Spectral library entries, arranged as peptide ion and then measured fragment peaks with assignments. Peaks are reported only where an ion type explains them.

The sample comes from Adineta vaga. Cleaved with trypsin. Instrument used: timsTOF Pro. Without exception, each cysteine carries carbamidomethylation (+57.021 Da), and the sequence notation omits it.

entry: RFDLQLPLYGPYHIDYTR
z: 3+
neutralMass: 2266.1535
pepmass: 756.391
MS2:
387.218 ... 10 [b6²⁺]
435.752 ... 22 [b7²⁺]
439.231 ... 20 [y3]
484.244 ... 10 [y7²⁺]
532.760 ... 27 [y8²⁺]
554.264 ... 29 [y4]
561.277 ... 38 [y9²⁺]
561.778 ... 42 [y9²⁺+i]
602.333 ... 9 [b10²⁺]
642.803 ... 40 [y10²⁺]
660.348 ... 46 [b5]
667.343 ... 40 [y5]
699.362 ... 15 [y11²⁺]
745.435 ... 29 [a6]
747.878 ... 34 [y12²⁺]
773.431 ... 100 [b6]
804.403 ... 41 [y6]
914.979 ... 10 [b15²⁺]
915.479 ... 15 [b15²⁺+i]
983.568 ... 54 [b8]
1064.521 ... 20 [y8]
1121.544 ... 35 [y9]
1146.640 ... 12 [b9]
1203.659 ... 15 [b10]
END
Posterior probability: 0.99